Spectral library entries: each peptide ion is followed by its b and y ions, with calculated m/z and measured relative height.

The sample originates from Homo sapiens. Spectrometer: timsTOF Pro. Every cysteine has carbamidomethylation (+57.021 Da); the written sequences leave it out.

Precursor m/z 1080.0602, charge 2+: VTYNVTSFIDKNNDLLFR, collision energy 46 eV
478.230; 7524 (b4)
548.355; 10000 (y4)
577.298; 3298 (b5)
663.382; 5771 (y5)
765.378; 6289 (b7)
891.468; 8042 (y7)
912.446; 4536 (b8)
1134.590; 7734 (y9)
1140.557; 9277 (b10)
1247.674; 928 (y10)
1582.822; 7939 (y13)

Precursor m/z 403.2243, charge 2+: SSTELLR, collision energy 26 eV
288.203; 10000 (y2)
401.287; 9429 (y3)
530.330; 9185 (y4)
631.377; 9673 (y5)
718.409; 6665 (y6)

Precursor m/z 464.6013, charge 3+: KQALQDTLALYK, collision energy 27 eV
257.161; 3975 (b2)
310.176; 3401 (y2)
328.198; 10000 (b3)
342.687; 4304 (b6 2+)
423.260; 3564 (y3)
441.282; 5859 (b4)
494.297; 6475 (y4)
569.341; 2500 (b5)
607.381; 2295 (y5)
684.367; 3442 (b6)
708.429; 3525 (y6)
785.415; 5737 (b7)
823.456; 3975 (y7)
951.515; 1844 (y8)

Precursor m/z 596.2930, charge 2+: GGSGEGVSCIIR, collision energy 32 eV
648.350; 4172 (y5)
747.418; 7114 (y6)
804.440; 10000 (y7)
933.482; 4541 (y8)
990.504; 736 (y9)

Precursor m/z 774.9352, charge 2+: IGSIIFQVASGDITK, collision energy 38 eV
258.145; 7329 (b3)
620.325; 8472 (y6)
691.362; 5801 (y7)
790.430; 4810 (y8)
918.489; 4580 (y9)
929.545; 10000 (b9)
1065.557; 3589 (y10)
1178.642; 1450 (y11)

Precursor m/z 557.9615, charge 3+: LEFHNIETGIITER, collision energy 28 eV
518.293; 4575 (y4)
527.261; 10000 (b4)
631.377; 7627 (y5)
641.304; 4832 (b5)
688.399; 4575 (y6)
754.388; 6270 (b6)
789.446; 7881 (y7)
883.431; 3389 (b7)
984.479; 4321 (b8)
1031.573; 5425 (y9)
1041.500; 5762 (b9)

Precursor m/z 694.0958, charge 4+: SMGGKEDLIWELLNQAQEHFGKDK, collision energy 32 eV
447.256; 4756 (y4)
461.218; 6377 (b5)
594.294; 5513 (y10 2+)
623.792; 4270 (b11 2+)
651.315; 7026 (y11 2+)
705.287; 5298 (b7)
707.857; 3242 (y12 2+)
731.383; 1783 (y6)
764.399; 6431 (y13 2+)
793.898; 3838 (b14 2+)
818.371; 4812 (b8)
828.921; 5137 (y14 2+)
921.960; 10000 (y15 2+)
931.455; 3621 (b9)
988.485; 4377 (y8)
1059.522; 4163 (y9)
1117.535; 4163 (b10)
1246.577; 594 (b11)

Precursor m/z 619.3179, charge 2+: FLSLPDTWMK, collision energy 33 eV
261.160; 7622 (b2)
565.280; 10000 (y4)
777.360; 8711 (y6)
977.476; 9507 (y8)
1090.560; 8911 (y9)

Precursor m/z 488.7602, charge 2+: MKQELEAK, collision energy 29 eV
218.150; 3892 (y2)
347.193; 6978 (y3)
388.201; 7720 (b3)
460.277; 7920 (y4)
517.244; 3757 (b4)
589.319; 6040 (y5)
630.328; 5703 (b5)
717.378; 10000 (y6)
759.371; 6040 (b6)
845.473; 5371 (y7)

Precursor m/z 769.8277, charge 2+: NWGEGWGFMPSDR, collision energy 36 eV
301.130; 9653 (b2)
358.151; 9136 (b3)
377.178; 7412 (y3)
474.231; 9653 (y4)
544.215; 7759 (b5)
605.271; 9741 (y5)
730.294; 7759 (b6)
752.340; 2328 (y6)
809.361; 10000 (y7)
995.440; 8018 (y8)
1052.462; 6377 (y9)
1065.425; 6123 (b9)
1181.504; 1724 (y10)
1238.526; 2932 (y11)

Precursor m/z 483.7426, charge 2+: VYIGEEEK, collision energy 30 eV
276.155; 3909 (y2)
405.198; 5630 (y3)
562.287; 4080 (b5)
591.262; 7988 (y5)
704.346; 10000 (y6)
820.372; 2413 (b7)
867.409; 2874 (y7)

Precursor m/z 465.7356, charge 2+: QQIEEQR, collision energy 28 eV
303.178; 9043 (y2)
432.220; 6104 (y3)
499.251; 6543 (b4)
561.263; 10000 (y4)
674.347; 7720 (y5)
802.405; 4927 (y6)